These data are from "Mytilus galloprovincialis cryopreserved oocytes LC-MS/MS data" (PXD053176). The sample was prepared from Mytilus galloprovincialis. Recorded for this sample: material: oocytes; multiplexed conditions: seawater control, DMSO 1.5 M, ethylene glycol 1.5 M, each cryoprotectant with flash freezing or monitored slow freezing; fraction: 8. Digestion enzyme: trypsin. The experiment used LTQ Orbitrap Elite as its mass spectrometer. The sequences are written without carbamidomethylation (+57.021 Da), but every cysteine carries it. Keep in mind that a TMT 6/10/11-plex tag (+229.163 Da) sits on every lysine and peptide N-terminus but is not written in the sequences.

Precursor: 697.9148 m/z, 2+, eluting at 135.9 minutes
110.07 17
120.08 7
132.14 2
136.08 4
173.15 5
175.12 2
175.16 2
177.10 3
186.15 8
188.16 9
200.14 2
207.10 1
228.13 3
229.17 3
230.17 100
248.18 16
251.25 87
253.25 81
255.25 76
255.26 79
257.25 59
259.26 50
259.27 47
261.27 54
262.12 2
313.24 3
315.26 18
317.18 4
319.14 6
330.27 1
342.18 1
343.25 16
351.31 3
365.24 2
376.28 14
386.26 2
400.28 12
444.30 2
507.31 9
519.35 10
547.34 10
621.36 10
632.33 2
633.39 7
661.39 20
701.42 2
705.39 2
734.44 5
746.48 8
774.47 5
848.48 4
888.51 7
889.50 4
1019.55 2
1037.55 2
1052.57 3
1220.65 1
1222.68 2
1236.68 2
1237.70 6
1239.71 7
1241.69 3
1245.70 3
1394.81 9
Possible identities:
- LGFNLNMK, probability 0.99
Mods: only the fixed ones; Elemental formula: C58[13C]8H109N13[15N]2O15S; Calculated monoisotopic mass: 1393.8157 Da; Error: -0.5 ppm; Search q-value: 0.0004; Observed mass: 1393.815 Da
Matched peaks:
376.28 → y(1)+
507.31 → y(2)+
621.36 → y(3)+
734.44 → y(4)+
848.48 → y(5)+
1052.57 → y(7)+
343.25 → b(1)+
400.28 → b(2)+
547.34 → b(3)+
661.39 → b(4)+
774.47 → b(5)+
888.51 → b(6)+
1019.55 → b(7)+
315.26 → a(1)+
519.35 → a(3)+
633.39 → a(4)+
746.48 → a(5)+
1394.81 → precursor+
120.08 → imm. F
230.17 → whole tag